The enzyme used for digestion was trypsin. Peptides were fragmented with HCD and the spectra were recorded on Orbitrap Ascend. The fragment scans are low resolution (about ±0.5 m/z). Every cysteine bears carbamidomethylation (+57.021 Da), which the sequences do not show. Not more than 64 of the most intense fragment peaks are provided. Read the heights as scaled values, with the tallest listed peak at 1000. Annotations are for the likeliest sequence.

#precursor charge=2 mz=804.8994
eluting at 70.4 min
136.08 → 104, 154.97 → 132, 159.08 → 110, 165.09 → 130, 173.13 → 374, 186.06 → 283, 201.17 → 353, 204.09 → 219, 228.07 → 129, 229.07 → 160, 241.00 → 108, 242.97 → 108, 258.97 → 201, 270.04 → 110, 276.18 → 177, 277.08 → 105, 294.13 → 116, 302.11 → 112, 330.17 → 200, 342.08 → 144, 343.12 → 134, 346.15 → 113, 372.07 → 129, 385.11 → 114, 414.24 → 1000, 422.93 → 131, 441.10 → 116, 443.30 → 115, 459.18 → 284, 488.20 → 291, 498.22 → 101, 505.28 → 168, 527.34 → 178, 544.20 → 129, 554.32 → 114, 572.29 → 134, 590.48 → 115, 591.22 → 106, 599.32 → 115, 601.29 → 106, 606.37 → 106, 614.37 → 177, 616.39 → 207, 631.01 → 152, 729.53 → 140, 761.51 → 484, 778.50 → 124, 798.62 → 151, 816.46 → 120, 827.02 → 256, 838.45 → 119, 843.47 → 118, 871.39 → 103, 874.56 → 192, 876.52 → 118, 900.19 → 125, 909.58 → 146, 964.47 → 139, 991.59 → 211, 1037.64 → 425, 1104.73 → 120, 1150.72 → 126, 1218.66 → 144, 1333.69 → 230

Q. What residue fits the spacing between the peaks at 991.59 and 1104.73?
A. Peak-to-peak difference 113.14; matches leucine or isoleucine (L/I), residue mass 113.08.

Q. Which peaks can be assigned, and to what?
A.
  302.11 y2 +FK[Label:13C(6)15N(2)]
  616.39 y4 +QW
  729.53 y5 +I
  876.52 y6 +F
  991.59 y7 +D
  1104.73 y8 +L
  1218.66 y9 +N
  1333.69 y10 +D
  276.18 b2 +FQ
  505.28 b4 +DN
  599.32 y4-17
  488.20 b4-17
  601.29 b5-17
  159.08 immonium W

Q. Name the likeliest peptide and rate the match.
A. FQDNLDFIQWFK[Label:13C(6)15N(2)]
Match confidence: very strong, 99%

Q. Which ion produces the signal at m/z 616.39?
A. The peak at m/z 616.39 comes from y4, that is, the last 4 residues (QWFK), charge 1+.

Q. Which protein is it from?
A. Microtubule-associated protein RP/EB family member 2 (MAPRE2, Q15555), residues 144 to 155.

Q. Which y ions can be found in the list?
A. y2, y4, y5, y6, y7, y8, y9 and y10.